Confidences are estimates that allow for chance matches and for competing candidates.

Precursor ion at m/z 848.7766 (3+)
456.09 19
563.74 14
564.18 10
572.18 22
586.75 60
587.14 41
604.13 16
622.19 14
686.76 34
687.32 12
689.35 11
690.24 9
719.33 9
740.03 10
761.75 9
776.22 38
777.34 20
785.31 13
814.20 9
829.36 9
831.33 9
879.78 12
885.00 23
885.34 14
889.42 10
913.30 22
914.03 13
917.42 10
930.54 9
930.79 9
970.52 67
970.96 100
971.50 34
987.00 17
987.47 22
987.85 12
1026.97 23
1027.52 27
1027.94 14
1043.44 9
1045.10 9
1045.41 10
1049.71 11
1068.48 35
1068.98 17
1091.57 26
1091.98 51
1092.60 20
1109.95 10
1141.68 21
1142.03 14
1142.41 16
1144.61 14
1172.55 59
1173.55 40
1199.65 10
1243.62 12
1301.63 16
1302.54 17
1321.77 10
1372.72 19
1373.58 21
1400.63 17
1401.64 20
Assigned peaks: y(4) (572.18), y(5) +F (719.33), y(6) +G (776.22), y(7) +L (889.42), y(9) +PW (1172.55), y(9)²⁺ (586.75), y(10) +E (1301.63), y(11) +V (1400.63), y(17)²⁺ (1045.10), b(4) (456.09), b(7) +PYI (829.36), b(10) +DTV (1144.61), b(11) +V (1243.62), b(11)²⁺ (622.19), b(12) +E (1372.72), b(12)²⁺ (686.76), b(15)²⁺ +PWL (885.00), b(16)²⁺ +G (913.30), b(17)²⁺ +F (987.00), b(18)²⁺ +Y (1068.48), b(19)²⁺ +F (1142.41), b(9)-H2O (1027.52), b(20)²⁺ or y(20)-H2O²⁺ (1199.65), y(6)+i (777.34), y(9)+i (1173.55), y(10)+i (1302.54)
Candidates:
1. KLDVPYIDTVVEPWLGFYFDK: 99%
Elemental formula: C125H178N24O33
Calculated monoisotopic mass: 2543.2988 Da
Precursor mass error: +3.6 ppm
Matched intensity: 44%
Measured neutral mass: 2543.308 Da

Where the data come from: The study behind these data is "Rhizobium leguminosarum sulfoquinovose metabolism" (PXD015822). Material from Rhizobium cf. leguminosarum was analysed. Recorded for this sample: material: whole cell lysate; treatment: sulfoquinovose. For digestion, trypsin was used. Precursors were fragmented using CID; instrument: LTQ Orbitrap Elite. Low-resolution MS/MS; allow 0.5 m/z on fragment masses.